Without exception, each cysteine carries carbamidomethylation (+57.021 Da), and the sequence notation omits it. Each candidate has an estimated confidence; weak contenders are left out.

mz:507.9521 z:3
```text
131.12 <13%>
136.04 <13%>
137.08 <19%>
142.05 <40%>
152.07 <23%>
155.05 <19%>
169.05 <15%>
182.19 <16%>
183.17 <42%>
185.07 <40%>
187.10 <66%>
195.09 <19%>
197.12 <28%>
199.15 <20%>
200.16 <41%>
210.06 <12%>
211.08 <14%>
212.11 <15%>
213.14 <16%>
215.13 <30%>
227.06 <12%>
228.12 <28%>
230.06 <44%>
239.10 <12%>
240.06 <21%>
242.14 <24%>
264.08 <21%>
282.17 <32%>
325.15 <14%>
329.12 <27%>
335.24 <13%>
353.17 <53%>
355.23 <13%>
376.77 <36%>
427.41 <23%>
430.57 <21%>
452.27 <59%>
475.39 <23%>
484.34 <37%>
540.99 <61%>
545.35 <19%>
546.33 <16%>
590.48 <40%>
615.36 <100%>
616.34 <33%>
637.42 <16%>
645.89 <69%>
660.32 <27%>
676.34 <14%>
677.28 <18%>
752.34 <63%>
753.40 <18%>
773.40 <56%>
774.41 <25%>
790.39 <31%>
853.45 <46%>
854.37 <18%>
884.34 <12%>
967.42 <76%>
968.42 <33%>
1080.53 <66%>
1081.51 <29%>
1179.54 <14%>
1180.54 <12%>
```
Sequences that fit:
1. LTQVLNTHYVAPR[Label:13C(6)15N(4)]	confident, 99%
Mods: a heavy SILAC label on R13
Elemental formula: C62[13C]6H110N16[15N]4O19
Theoretical neutral mass: 1520.8339 Da
Mass error: +0.4 ppm
Assignments: 136.04 = immonium Y | 185.07 = y1 | 187.10 = a2 | 197.12 = b2-H2O | 215.13 = b2 | 264.08 = y2-H2O | 282.17 = y2 | 325.15 = b3-H2O | 335.24 = b6++ or y3-H2O | 353.17 = y3 | 376.77 = y6++ | 427.41 = y7++ | 452.27 = y4 | 475.39 = y8-H2O++ | 484.34 = y8++ | 540.99 = y9++ | 590.48 = y10++ | 615.36 = y5 | 616.34 = y5 isotope | 660.32 = b12-H2O++ | 752.34 = y6 | 753.40 = y6 isotope | 853.45 = y7 | 854.37 = y7 isotope | 967.42 = y8 | 968.42 = y8 isotope | 1080.53 = y9 | 1081.51 = y9 isotope | 1179.54 = y10 | 1180.54 = y10 isotope

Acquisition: The sample was taken from Homo sapiens. Which instrument? Orbitrap Fusion. Low-resolution MS/MS; allow 0.5 m/z on fragment masses.